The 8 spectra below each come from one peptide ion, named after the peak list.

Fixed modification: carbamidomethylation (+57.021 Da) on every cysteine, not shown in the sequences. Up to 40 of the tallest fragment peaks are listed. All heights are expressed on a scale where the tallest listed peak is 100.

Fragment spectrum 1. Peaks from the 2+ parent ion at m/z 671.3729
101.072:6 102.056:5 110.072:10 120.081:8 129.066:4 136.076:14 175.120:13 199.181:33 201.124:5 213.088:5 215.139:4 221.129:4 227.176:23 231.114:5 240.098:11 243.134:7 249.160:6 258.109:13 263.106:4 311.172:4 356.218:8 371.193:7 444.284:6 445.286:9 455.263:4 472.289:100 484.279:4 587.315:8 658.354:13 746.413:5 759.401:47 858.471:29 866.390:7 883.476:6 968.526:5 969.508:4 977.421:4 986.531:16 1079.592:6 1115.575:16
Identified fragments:
- 175.120: y1 +R
- 472.289: y4 +PSL
- 587.315: y5 +D
- 658.354: y6 +A
- 759.401: y7 +T
- 858.471: y8 +V
- 986.531: y9 +Q
- 1115.575: y10 +E
- 227.176: b2 +LL
- 356.218: b3 +E
- 484.279: b4 +Q
- 455.263: y4-NH3
- 968.526: y9-H2O
- 969.508: y9-NH3
- 199.181: a2
- 201.124: int VT
- 213.088: int DP
- 215.139: int LE-CO
- 240.098: int EQ-H2O
- 243.134: int LE
- 258.109: int EQ
- 371.193: int LEQ
- 101.072: immonium Q
- 102.056: immonium E
Putative peptide: LLEQVTADPSLR
Match confidence: 99%

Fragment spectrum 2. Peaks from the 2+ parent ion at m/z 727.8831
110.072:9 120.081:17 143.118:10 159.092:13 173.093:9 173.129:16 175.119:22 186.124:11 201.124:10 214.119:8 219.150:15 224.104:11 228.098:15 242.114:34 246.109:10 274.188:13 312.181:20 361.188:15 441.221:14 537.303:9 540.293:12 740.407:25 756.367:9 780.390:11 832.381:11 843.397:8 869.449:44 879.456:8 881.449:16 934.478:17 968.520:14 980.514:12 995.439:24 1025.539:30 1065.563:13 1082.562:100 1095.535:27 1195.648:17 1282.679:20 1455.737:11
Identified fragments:
- 175.119: y1 +R
- 312.181: y2 +H
- 441.221: y3 +E
- 540.293: y4 +V
- 740.407: y6 +SL
- 869.449: y7 +E
- 968.520: y8 +V
- 1025.539: y9 +G
- 1082.562: y10 +G
- 1195.648: y11 +L
- 1282.679: y12 +S
- 173.093: b2 +AT
- 242.114: b3-H2O
- 173.129: int SL-CO
- 201.124: int SL
- 214.119: int GGV
- 110.072: immonium H
Putative peptide: ATSLGGVESLVEHR
Match confidence: 99%

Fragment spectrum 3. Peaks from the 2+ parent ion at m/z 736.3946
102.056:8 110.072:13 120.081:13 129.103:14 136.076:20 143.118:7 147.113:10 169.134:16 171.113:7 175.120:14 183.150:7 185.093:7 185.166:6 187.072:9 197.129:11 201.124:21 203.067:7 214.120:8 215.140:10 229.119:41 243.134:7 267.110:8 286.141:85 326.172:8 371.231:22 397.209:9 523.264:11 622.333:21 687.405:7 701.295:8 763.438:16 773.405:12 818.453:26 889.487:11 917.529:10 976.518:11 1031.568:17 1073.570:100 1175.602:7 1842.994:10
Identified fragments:
- 147.113: y1 +K
- 687.405: y6
- 818.453: y7 +M
- 889.487: y8 +A
- 976.518: y9 +S
- 1073.570: y10 +P
- 229.119: b2 +VE
- 286.141: b3 +G
- 129.103: y1-H2O
- 201.124: a2
- 143.118: int GL-CO
- 171.113: int GL
- 185.093: int PS
- 187.072: int EG
- 215.140: int EL-CO
- 243.134: int EL
- 397.209: int EGLP
- 102.056: immonium E
Putative peptide: VEGLPSAMANELLK
Match confidence: 99%

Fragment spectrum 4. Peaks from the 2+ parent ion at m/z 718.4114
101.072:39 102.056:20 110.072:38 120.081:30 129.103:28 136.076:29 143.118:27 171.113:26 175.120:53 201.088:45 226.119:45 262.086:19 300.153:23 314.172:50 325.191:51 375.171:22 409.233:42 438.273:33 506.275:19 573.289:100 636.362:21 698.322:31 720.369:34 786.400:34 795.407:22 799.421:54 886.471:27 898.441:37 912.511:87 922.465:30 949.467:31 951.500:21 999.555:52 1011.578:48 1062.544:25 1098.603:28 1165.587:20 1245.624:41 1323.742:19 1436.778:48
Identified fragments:
- 573.289: y5
- 786.400: y7 +NV
- 438.273: b4
- 129.103: y1-H2O
- 101.072: immonium Q
Putative peptide: LPQVLVNVPDVDK
Match confidence: 90%

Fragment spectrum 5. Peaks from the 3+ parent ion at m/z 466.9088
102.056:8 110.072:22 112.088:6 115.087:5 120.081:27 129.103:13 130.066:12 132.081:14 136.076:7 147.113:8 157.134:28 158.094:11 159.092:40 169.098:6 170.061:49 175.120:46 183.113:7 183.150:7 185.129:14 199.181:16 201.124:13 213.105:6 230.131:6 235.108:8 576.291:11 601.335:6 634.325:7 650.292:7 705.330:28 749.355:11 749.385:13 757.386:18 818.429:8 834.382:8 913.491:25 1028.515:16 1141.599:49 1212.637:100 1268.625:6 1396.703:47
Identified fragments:
- 175.120: y1 +R
- 757.386: y6
- 913.491: y7 +R
- 1028.515: y8 +D
- 1141.599: y9 +L
- 1212.637: y10 +A
- 158.094: y1-NH3
- 230.131: a2
- 157.134: int AL-CO
- 185.129: int AL
- 102.056: immonium E
- 112.088: immonium R-NH3
- 159.092: immonium W
Putative peptide: WALDRPEQVER
Match confidence: 99%

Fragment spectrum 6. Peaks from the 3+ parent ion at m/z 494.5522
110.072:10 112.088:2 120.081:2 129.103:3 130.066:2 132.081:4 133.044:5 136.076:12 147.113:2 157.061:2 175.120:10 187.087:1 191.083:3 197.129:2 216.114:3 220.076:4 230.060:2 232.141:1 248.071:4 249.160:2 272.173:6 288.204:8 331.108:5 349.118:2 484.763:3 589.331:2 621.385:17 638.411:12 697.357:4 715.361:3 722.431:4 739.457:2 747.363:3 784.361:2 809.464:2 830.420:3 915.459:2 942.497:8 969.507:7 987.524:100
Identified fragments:
- 175.120: y1 +R
- 288.204: y2 +L
- 784.361: y6
- 216.114: a2
- 110.072: immonium H
- 112.088: immonium R-NH3
Putative peptide: GWTTDHHEDDLR
Match confidence: 90%

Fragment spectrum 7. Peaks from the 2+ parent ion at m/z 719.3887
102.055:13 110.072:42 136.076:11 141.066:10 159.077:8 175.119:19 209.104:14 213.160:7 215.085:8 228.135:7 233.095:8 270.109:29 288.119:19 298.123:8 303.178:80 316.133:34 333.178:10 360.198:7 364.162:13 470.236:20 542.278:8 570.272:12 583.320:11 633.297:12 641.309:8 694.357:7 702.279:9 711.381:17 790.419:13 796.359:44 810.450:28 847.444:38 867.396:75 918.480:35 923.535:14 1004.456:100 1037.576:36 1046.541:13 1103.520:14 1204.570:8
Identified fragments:
- 333.178: y3 +GEK
- 470.236: y4 +H
- 583.320: y5 +L
- 711.381: y6 +Q
- 810.450: y7 +V
- 923.535: y8 +L
- 1037.576: y9 +N
- 159.077: b2 +AS
- 288.119: b3 +E
- 694.357: y6-NH3
- 141.066: b2-H2O
- 270.109: b3-H2O
- 102.055: immonium E
- 110.072: immonium H
Putative peptide: ASEINLVQLHGEK
Match confidence: 99%

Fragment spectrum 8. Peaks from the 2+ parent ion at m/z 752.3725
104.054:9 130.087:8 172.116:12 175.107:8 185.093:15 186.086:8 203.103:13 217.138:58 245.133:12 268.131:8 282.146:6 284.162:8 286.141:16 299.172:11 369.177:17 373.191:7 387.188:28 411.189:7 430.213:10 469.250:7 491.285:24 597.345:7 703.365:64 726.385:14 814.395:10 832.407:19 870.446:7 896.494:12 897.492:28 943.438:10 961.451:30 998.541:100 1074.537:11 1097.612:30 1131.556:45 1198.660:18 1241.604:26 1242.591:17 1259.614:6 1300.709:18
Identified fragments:
- 491.285: y5
- 703.365: y7 +PD
- 832.407: y8 +E
- 961.451: y9 +E
- 1074.537: y10 +L
- 1131.556: y11 +G
- 1259.614: y12 +Q
- 245.133: b2 +MI
- 373.191: b3 +Q
- 430.213: b4 +G
- 130.087: y1-NH3
- 814.395: y8-H2O
- 943.438: y9-H2O
- 1241.604: y12-H2O
- 1242.591: y12-NH3
- 217.138: a2
- 186.086: int QG
- 299.172: int IQG
- 104.054: immonium M
Putative peptide: MIQGLEEPDSGSIK
Match confidence: 99%

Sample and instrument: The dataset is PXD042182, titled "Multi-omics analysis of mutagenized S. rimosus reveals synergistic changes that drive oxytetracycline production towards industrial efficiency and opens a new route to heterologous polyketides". Derived from Streptomyces rimosus subsp. rimosus. Digestion was done with trypsin. Mass spectrometer: Q Exactive HF. These are deconvoluted peaks, so an ion of higher charge, the precursor included, can appear at its 1+ m/z.